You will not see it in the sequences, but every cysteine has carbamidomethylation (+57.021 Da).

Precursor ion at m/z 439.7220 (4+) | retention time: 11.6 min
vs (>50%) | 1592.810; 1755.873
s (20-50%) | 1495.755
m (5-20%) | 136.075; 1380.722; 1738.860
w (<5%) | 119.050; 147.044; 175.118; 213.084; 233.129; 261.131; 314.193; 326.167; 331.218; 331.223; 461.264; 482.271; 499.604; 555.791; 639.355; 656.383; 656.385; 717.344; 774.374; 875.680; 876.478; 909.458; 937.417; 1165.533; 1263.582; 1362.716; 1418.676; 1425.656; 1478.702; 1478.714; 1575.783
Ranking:
1) YPDNRPHGYPLDRR	high
Chemical formula: C77H114N26O22; Calculated monoisotopic mass: 1754.8601 Da; Precursor mass error: -0.7 ppm; Bonds covered: 9 of 13; Precursor neutral mass: 1754.859 Da; Residues whose order the peaks leave open: N4-R5, P6-H7, P10-D12
Labelled peaks: 1592.810 -> y13, 1755.873 -> precursor, 1495.755 -> y12, 1380.722 -> y11, 136.075 -> imm(Y), 1575.783 -> y13-NH3, 656.383 -> y5, 876.478 -> y7, 555.791 -> y9^2, 233.129 -> a2, 639.355 -> y5-NH3, 175.118 -> y1, 937.417 -> b8, 331.218 -> y2, 1425.656 -> b12, 314.193 -> y2-NH3, 1362.716 -> y11-H2O, 717.344 -> internal-PDNRPH, 1478.714 -> y12-NH3, 482.271 -> internal-PLDR

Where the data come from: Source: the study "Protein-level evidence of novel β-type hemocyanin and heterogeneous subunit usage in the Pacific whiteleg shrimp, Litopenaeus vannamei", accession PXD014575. Sample from Penaeus vannamei. The sample: material: hemolymph. Proteins were proteolysed with trypsin. The peptides were measured on TripleTOF 5600.